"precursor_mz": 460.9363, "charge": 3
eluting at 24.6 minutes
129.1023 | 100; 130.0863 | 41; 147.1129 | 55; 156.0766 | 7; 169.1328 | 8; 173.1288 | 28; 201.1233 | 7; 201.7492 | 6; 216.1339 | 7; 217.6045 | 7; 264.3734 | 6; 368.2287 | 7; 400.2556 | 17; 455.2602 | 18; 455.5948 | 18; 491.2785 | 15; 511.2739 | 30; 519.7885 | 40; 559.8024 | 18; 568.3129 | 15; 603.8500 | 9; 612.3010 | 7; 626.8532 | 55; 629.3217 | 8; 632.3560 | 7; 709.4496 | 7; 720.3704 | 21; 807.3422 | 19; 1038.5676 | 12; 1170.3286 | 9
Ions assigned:
| m/z | ion |
|---|---|
| 147.11 | y_1 +K |
| 400.26 | y_4 +GPV |
| 629.32 | y_6 +ND |
| 626.85 | y_11 2+ |
| 129.10 | b_2 2+ +KK |
| 491.28 | b_8 2+ |
| 1038.57 | b_9 +G |
| 519.79 | b_9 2+ |
| 568.31 | b_10 2+ +P |
| 130.09 | y_1-NH3 |
| 612.30 | y_6-NH3 |
| 368.23 | b_6-NH3 2+ |
| 511.27 | b_9-NH3 2+ |
| 559.80 | b_10-NH3 2+ |
| 455.26 | p-NH3 3+ |
| 455.59 | p-NH3 3+ isotope |
Best hit: KKRPLENDGPVK
Conf.: 99%
Alternative assignments: none close
Mods: none
Molecular formula: C60H105N19O18
Monoisotopic mass: 1379.7885 Da
Precursor error: -1.0 ppm
Protein match: DNA mismatch repair protein Msh3 (MSH3, P20585)
Residues: 87-98
Organism: Homo sapiens
Measured neutral mass: 1379.787 Da

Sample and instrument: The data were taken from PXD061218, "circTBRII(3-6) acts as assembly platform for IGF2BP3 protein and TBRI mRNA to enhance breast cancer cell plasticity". The sample was obtained from Homo sapiens. Sample details: strain: MDA-MB-231; material: cell lysate; extract: RNA pull-down with biotinylated antisense probe, on-bead tryptic digest. Enzymatic digestion was performed using trypsin. MS2 spectra: HCD, acquired on Orbitrap Exploris 480.